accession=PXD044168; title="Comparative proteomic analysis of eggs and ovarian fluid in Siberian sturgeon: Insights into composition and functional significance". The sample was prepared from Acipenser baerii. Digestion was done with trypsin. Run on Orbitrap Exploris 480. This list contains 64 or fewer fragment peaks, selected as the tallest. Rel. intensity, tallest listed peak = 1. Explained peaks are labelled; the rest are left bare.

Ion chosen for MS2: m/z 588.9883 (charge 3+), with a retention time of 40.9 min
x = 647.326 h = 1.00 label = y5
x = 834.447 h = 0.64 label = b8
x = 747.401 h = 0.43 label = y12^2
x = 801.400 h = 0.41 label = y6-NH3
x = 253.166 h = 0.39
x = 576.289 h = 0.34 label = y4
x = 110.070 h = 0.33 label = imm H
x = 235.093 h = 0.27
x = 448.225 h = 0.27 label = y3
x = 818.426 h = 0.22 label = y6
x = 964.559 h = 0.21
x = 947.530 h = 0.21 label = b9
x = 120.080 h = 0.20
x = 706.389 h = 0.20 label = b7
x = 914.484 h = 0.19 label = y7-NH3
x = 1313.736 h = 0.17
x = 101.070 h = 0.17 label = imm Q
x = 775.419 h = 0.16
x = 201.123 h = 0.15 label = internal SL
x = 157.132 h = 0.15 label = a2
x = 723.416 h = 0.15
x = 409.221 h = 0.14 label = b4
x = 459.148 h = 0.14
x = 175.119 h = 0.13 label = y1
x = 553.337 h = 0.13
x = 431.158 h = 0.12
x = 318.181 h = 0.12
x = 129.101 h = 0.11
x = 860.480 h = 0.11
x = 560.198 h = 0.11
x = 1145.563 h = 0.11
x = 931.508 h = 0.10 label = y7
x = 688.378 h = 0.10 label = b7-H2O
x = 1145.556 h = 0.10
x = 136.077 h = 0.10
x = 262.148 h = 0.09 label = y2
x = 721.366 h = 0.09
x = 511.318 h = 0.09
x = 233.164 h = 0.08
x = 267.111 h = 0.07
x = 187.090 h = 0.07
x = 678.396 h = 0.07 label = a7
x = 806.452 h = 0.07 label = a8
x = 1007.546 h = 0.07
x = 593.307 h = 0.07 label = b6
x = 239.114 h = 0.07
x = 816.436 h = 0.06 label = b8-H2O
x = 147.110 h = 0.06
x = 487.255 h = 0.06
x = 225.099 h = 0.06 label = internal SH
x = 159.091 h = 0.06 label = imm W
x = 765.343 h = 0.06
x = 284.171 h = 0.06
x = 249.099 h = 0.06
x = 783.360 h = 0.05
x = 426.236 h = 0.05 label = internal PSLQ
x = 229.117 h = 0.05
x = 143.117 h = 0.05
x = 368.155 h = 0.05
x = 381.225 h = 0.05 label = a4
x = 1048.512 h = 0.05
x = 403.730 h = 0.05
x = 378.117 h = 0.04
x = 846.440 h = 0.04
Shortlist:
1. LASHPSLQIK[Carbamyl]AQWSR 90%
PTMs: carbamylation on K10 | Formula: C78H125N25O22 | Theoretical neutral mass: 1763.9431 Da | Mass error: -0.0 ppm | Matched intensity: 60% | Source protein: Vitellogenin (EOD39_13742, A0A662YPA3) | Protein positions: 1143-1157 | Precursor neutral mass: 1763.943 Da | Order taken from the database: L1-S3, P5-S6